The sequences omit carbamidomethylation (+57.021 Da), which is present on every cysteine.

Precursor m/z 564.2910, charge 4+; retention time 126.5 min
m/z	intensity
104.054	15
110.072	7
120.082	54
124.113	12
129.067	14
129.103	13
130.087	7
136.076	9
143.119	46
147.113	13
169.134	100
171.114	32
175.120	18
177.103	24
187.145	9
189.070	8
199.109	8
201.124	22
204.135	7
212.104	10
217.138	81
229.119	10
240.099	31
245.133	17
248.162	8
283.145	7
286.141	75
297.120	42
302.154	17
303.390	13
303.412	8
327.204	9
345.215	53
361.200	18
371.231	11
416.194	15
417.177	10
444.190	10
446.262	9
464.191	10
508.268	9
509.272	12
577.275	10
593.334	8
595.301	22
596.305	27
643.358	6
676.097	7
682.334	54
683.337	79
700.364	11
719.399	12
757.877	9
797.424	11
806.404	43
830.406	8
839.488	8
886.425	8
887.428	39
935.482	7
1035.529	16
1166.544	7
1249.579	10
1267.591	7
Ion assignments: 147.113: y1 | 248.162: y2 | 345.215: y3 | 446.262: y4 | 593.334: y5 | 797.424: y7 | 1035.529: y9 | 700.364: y13^2+ | 806.404: y15^2+ | 245.133: b2 | 302.154: b3 | 643.358: b6 | 757.877: b15^2+ | 129.103: y1-H2O | 130.087: y1-NH3 | 327.204: y3-H2O | 217.138: a2 | 286.141: GLD internal | 464.191: PDGGH internal | 577.275: PDGGHL internal | 104.054: M immonium | 110.072: H immonium | 120.082: F immonium
Interpretation: IMGLDLPDGGHLTHGFFTPTK - 99%
PTMs: none
Mass error: +4.3 ppm
Intensity explained: 38%
Cleavages seen: 12 of 20
Protein's organism: Drosophila melanogaster
Residues the ladder does not order: I1-M2, L4-L6, P7-D8, G9-L12, T13-H14

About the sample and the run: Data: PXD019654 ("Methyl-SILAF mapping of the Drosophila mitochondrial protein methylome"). Species: Drosophila melanogaster. The digestion used trypsin. Spectra were acquired by HCD fragmentation.